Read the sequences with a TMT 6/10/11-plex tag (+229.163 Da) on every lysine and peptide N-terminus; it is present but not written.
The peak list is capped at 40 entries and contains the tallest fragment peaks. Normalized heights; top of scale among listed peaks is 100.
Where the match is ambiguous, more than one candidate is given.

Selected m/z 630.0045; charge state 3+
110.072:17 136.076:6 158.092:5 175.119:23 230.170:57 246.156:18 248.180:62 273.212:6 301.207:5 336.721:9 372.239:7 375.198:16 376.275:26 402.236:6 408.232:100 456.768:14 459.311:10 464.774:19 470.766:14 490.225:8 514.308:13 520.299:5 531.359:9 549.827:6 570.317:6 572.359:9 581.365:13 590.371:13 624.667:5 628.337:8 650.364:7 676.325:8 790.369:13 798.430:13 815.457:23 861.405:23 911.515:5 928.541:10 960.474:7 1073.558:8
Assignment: RSNLDLVANSVDEAR
Estimated probability: 0.99
Alternatives: none in contention
Formula: C75[13C]4H135N24[15N]O28
Precursor mass error: -5.1 ppm
Share of listed intensity explained: 61%
Bonds covered: 10 of 14
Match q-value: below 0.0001
Precursor neutral mass: 1886.992 Da
Residues whose order the peaks leave open: R1-D5
Ion assignments: 175.119 [y_1]; 246.156 [y_2]; 375.198 [y_3]; 490.225 [y_4]; 676.325 [y_6]; 790.369 [y_7]; 861.405 [y_8]; 960.474 [y_9]; 1073.558 [y_10]; 815.457 [b_5]; 408.232 [b_5++]; 928.541 [b_6]; 464.774 [b_6++]; 514.308 [b_7++]; 549.827 [b_8++]; 650.364 [b_10++]; 158.092 [y_1-NH3]; 570.317 [b_3-NH3]; 798.430 [b_5-NH3]; 911.515 [b_6-NH3]; 230.170 [intact tag]

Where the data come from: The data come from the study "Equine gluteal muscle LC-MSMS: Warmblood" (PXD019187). Sample species: Equus caballus. Digest: trypsin. Mass spectrometer: Q Exactive HF.